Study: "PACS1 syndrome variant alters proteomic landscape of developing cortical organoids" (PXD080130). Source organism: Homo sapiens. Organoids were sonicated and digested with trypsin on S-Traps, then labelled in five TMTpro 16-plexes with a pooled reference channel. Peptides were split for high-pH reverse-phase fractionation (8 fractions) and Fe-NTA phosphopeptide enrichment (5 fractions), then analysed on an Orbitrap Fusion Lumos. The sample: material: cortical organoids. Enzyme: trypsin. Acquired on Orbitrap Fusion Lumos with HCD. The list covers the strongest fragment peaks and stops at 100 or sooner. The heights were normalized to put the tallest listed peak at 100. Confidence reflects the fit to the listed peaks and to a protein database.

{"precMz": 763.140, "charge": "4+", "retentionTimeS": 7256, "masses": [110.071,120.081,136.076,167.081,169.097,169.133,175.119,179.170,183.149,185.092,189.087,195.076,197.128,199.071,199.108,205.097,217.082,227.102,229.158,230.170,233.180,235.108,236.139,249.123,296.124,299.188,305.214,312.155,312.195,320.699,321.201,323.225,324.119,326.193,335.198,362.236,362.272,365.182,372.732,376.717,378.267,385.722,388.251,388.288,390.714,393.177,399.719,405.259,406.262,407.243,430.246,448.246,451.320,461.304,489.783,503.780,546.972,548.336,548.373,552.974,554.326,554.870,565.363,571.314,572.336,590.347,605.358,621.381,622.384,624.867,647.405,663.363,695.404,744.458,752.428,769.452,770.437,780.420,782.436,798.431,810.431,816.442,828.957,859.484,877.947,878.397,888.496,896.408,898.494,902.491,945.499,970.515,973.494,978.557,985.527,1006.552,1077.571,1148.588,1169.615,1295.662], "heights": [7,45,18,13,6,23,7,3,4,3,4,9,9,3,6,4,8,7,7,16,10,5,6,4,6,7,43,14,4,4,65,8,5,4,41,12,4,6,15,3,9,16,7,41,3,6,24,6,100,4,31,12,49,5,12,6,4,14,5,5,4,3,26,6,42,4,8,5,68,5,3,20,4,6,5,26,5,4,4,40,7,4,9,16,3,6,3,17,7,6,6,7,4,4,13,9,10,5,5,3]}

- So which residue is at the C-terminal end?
  K, that is, lysine.

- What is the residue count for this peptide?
  Residues: 18.

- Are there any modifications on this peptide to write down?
  Yes. On the peptide: a TMTpro tag on the N-terminus, phosphorylation on S3, a TMTpro tag on K9 and a TMTpro tag on K18.

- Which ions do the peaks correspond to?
  y1 +K[+304.2071] 451.32, y2 +N 565.36, y3 +G 622.38, y4 +F 769.45, y5 +E 898.49, y6 +S 985.53, y7 +Y 1148.59, y8 +F 1295.66, y13 2+ 1077.57, b1 +[+304.2071]-T 406.26, b5 896.41, b10 2+ 877.95, y2-NH3 548.34, y3-NH3 605.36, y4-NH3 752.43, y4-NH3 2+ 376.72, b3-H3PO4 572.34, b5-H3PO4 798.43, b5-H2O 878.40, b10-H3PO4 2+ 828.96, b11-H3PO4 2+ 902.49, a1 378.27, int PV-CO 169.13, int SE-CO 189.09, int PV 197.13, int SE-H2O 199.07, int PE-CO 199.11, int FG 205.10, int SE 217.08, int PE 227.10, int PVD 312.16, int VDK[+304.2071] 647.41, int DK[+304.2071]D 663.36, int K[+304.2071]DF 695.40, int PVDK[+304.2071] 744.46, int DK[+304.2071]DF 810.43, int PVDK[+304.2071]D 859.48, int PVDK[+304.2071]DF 1006.55, imm F 120.08, imm Y 136.08, intact tag 305.21

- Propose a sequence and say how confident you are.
  [+304.2071]-TPS[+79.9663]PEPVDK[+304.2071]DFYSEFGNK[+304.2071] - secure